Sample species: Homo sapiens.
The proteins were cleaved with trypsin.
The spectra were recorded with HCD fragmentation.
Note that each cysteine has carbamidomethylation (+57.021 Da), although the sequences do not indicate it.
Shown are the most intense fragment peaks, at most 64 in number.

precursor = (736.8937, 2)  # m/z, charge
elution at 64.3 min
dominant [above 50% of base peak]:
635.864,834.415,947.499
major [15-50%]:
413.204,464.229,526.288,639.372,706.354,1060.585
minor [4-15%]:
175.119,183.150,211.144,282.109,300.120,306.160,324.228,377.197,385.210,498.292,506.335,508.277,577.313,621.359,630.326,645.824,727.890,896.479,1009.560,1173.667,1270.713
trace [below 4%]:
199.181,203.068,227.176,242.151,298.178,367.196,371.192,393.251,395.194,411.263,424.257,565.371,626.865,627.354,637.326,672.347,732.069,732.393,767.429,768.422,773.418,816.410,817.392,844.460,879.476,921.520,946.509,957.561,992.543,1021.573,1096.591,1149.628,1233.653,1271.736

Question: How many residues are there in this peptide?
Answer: It has 13 residues.

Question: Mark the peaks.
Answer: {"175.12": "y(1)", "306.16": "y(2)", "377.20": "y(3)", "464.23": "y(4)", "577.31": "y(5)", "706.35": "y(6)", "834.42": "y(7)", "947.50": "y(8)", "1060.59": "y(9)", "1173.67": "y(10)", "1270.71": "y(11)", "635.86": "y(11)^2", "203.07": "b(2)", "300.12": "b(3)", "413.20": "b(4)", "526.29": "b(5)", "639.37": "b(6)", "767.43": "b(7)", "896.48": "b(8)", "1009.56": "b(9)", "1096.59": "b(10)", "816.41": "y(7)-H2O", "817.39": "y(7)-NH3", "626.87": "y(11)-H2O^2", "627.35": "y(11)-NH3^2", "282.11": "b(3)-H2O", "395.19": "b(4)-H2O", "508.28": "b(5)-H2O", "621.36": "b(6)-H2O", "385.21": "a(4)", "498.29": "a(5)", "727.89": "precursor-H2O^2", "183.15": "internal-PL-CO", "199.18": "internal-LL-CO", "211.14": "internal-PL", "227.18": "internal-LL", "242.15": "internal-LQ", "298.18": "internal-SPL", "324.23": "internal-PLL", "371.19": "internal-LQQ[Deamidated]", "411.26": "internal-SPLL", "565.37": "internal-PLLLQ"}

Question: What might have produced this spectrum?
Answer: DSPLLLQQ[Deamidated]ISAMR (0.99)